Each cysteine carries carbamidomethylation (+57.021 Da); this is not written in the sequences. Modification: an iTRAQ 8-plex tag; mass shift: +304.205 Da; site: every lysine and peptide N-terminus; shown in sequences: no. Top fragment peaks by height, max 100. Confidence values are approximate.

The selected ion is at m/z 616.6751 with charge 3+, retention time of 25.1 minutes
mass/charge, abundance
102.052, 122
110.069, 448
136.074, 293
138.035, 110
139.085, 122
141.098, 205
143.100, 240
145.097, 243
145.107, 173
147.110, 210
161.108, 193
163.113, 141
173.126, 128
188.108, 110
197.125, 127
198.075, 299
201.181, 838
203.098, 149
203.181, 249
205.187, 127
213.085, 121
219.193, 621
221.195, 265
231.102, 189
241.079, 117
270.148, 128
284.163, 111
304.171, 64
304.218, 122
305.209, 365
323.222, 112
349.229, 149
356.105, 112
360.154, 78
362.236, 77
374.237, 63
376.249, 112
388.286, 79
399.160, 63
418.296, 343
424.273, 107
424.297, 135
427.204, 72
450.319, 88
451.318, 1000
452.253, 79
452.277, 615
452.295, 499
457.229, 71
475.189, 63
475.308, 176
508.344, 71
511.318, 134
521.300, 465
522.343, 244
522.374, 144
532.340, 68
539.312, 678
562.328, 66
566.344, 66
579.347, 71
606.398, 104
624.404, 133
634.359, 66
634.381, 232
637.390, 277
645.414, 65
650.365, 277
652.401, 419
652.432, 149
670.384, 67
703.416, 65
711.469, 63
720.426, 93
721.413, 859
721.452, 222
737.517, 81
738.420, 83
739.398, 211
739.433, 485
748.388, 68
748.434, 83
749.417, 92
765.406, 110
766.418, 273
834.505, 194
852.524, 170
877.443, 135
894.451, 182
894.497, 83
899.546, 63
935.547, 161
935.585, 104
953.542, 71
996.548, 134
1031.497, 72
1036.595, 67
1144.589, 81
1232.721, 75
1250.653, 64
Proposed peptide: FSLSLTEEDAK
Reliability: 0.98
Could also be: nothing close
Modified residues: only the fixed ones | Formula: C68[13C]14H134N18[15N]2O27 | Bond coverage: 9 of 10 | Organism: Arachis hypogaea
Assigned peaks: 451.318 = y1, 452.277 = b1, 511.318 = a2, 521.300 = b2-H2O, 539.312 = b2, 624.404 = a3, 634.381 = b3-H2O, 637.390 = y3, 652.401 = b3, 721.413 = b4-H2O, 739.433 = b4, 766.418 = y4, 834.505 = b5-H2O, 852.524 = b5, 877.443 = y5-H2O, 935.547 = b6-H2O, 953.542 = b6

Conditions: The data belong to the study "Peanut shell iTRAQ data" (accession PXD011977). Organism: Arachis hypogaea. Sample details: run type: fraction series; material: shell; extract: high-pH reversed-phase peptide fraction; itraq channels: mixed treatment conditions. Proteins were proteolysed with trypsin. For these measurements the instrument was TripleTOF 5600.